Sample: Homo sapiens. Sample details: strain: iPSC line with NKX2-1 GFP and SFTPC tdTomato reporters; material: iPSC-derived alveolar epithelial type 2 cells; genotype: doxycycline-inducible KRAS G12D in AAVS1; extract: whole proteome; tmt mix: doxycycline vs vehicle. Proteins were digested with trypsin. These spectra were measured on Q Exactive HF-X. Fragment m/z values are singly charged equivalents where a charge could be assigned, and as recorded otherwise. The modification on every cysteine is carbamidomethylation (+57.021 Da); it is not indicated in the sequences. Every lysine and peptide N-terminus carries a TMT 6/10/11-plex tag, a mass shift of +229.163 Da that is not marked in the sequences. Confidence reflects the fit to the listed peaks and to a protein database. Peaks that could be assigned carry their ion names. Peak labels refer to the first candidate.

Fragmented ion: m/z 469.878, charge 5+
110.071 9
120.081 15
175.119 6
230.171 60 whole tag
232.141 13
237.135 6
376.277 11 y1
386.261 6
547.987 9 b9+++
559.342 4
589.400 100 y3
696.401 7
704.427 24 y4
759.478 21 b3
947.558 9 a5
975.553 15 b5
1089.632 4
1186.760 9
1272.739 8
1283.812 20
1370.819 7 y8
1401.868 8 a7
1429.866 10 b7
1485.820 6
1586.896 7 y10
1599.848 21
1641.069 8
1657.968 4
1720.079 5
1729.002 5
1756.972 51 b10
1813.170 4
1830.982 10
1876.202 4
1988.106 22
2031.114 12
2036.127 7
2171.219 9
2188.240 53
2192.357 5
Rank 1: GKDSEPKPDDGRK 0.99
Molecular formula: C90[13C]16H177N23[15N]4O31
Intensity explained: 54%
Backbone bonds with an ion: 6 of 12
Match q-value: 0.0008
Source protein: Kinase D-interacting substrate of 220 kDa (KIDINS220, Q9ULH0)
Order not shown by the fragments: G1-D3, S4-E5, P6-K7, P8-D9, G11-R12